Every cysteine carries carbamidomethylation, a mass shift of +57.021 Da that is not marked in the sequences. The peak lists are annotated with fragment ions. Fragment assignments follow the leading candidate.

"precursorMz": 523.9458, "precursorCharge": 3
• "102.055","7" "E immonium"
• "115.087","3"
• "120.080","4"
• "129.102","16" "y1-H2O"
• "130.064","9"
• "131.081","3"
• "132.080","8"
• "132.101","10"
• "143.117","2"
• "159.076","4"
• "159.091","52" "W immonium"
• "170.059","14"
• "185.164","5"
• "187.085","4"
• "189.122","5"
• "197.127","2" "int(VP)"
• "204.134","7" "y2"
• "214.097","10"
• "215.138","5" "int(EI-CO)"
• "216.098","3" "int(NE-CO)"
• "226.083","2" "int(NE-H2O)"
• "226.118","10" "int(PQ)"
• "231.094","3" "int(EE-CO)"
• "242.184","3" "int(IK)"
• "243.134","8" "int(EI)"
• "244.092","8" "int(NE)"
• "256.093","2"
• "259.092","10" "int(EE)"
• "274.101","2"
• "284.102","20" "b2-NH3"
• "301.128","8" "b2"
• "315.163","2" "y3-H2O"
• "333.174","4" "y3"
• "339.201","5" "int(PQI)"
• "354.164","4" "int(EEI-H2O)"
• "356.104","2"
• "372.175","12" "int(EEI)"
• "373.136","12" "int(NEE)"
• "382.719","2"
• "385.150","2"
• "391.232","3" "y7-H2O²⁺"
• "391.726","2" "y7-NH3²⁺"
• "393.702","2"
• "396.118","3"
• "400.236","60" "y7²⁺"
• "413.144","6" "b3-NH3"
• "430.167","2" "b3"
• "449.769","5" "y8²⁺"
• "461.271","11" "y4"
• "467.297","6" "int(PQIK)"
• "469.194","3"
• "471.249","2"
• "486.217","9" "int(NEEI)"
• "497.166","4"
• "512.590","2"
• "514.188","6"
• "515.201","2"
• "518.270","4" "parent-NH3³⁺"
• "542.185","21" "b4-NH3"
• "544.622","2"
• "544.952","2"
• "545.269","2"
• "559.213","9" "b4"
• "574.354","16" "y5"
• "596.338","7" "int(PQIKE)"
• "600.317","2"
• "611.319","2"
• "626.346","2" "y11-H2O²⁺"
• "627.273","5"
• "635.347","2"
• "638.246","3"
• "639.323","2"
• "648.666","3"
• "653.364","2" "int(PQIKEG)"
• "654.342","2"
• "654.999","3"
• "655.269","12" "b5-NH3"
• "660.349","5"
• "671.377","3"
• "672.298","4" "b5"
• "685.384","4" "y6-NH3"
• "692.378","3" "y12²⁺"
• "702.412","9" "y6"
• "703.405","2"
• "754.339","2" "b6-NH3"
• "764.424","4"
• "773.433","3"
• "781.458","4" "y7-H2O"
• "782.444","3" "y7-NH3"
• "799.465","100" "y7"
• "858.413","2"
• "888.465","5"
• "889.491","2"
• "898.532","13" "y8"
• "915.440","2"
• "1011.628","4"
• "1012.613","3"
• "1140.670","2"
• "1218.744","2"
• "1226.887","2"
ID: WNEEIVPQIKEGK
Confidence: 0.99
Next best: none close
Modified residues: none
Matched intensity: 74%
Precursor neutral mass: 1568.816 Da

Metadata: Species of origin: Homo sapiens. Fragmentation mode: HCD.